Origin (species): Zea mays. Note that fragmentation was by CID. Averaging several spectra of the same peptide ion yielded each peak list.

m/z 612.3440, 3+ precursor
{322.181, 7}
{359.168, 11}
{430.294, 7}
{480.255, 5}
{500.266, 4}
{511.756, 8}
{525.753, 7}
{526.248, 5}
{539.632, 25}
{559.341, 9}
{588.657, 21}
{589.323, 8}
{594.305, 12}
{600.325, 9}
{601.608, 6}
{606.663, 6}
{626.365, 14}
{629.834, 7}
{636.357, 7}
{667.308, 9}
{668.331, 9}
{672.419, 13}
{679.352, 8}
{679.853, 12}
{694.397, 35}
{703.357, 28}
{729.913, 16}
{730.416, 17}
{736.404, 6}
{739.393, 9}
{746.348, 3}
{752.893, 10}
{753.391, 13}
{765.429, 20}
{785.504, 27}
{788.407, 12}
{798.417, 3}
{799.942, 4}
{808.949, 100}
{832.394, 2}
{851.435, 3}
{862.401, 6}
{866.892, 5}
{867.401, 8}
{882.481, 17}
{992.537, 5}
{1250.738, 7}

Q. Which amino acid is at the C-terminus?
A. Lysine, written K.

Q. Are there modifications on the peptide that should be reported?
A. No, nothing to report.

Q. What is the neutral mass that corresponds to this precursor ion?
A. Multiplying (m/z − 1.00728) by 3 gives a neutral mass of 1834.010 Da.

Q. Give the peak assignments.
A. 430.294 is y4+; 559.341 is y5+ +E; 672.419 is y6+ +L; 785.504 is y7+ +L; 1250.738 is y11+; 694.397 is y12++ +H; 729.913 is y13++ +A; 765.429 is y14++ +A; 808.949 is y15++ +S; 539.632 is y15+++; 882.481 is y16++ +F; 588.657 is y16+++; 525.753 is b10++; 703.357 is b13++ +LLE; 752.893 is b14++ +V; 788.407 is b15++ +A; 799.942 is y15-H2O++; 359.168 is b4-H2O+; 629.834 is b12-H2O++; 606.663 is prec-NH3+++; 322.181 is int. AHL; 526.248 is b10++ 13C; 730.416 is y13++ 13C; 753.391 is b14++ 13C

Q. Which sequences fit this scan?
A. AFSAAHLQSHLLEVALK (0.99)